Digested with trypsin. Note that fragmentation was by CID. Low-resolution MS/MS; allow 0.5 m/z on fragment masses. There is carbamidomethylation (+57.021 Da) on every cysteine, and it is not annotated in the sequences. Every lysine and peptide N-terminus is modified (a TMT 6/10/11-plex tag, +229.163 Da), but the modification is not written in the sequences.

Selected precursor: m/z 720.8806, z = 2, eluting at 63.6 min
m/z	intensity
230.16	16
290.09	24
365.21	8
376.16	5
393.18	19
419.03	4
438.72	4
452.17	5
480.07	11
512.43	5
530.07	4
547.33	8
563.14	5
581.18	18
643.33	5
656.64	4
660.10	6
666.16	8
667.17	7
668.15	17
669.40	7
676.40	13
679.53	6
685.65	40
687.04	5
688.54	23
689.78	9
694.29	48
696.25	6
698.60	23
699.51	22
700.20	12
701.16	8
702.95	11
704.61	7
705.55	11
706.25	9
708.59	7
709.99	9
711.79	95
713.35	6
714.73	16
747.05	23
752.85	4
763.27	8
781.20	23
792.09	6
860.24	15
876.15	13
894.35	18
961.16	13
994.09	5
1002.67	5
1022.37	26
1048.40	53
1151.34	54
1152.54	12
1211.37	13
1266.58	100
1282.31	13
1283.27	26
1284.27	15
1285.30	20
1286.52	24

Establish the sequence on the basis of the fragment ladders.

For the precursor at m/z 720.8806 in charge state 2+, the neutral mass is 1439.747 Da.

y series, C-terminal residue first, counted from water plus a proton (19.018):
y2 290.09: +271.07 = a mass that would fit D + R
y3 419.03: +128.94 = E
y4 547.33: +128.30 = Q
y5 660.10: +112.77 = L/I
y6 747.05: +86.95 = S
y7 860.24: +113.19 = L/I
y8 961.16: +100.92 = T
y9 1048.40: +87.24 = S
Spacing between the final y ion and MH+: 392.35 = Y with the terminal +229.16

Starting from a proton (1.007), the b series reads from the N-terminus:
b1 393.18: +392.17 = Y with the terminal +229.16
b2 480.07: +86.89 = S
b3 581.18: +101.11 = T
b4 694.29: +113.11 = L/I
b5 781.20: +86.91 = S
b6 894.35: +113.15 = L/I
b7 1022.37: +128.02 = Q
b8 1151.34: +128.97 = E
b9 1266.58: +115.24 = D
Delta (MH+ - H2O - last b): 156.16 = R

The peptide comes out as YSTISLQEDR, calculated mass 1439.746 Da. Caveat: nothing in these steps tells L from I.

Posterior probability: 0.99
Interpreted peaks:
290.09: y2
419.03: y3
547.33: y4
660.10: y5
747.05: y6
860.24: y7
961.16: y8
1048.40: y9
393.18: b1
480.07: b2
581.18: b3
694.29: b4
781.20: b5
894.35: b6
1022.37: b7
1151.34: b8
1266.58: b9
530.07: y4-NH3
563.14: b3-H2O
676.40: b4-H2O
763.27: b5-H2O
452.17: a2
666.16: a4
711.79: prec-H2O++
1152.54: b8 isotope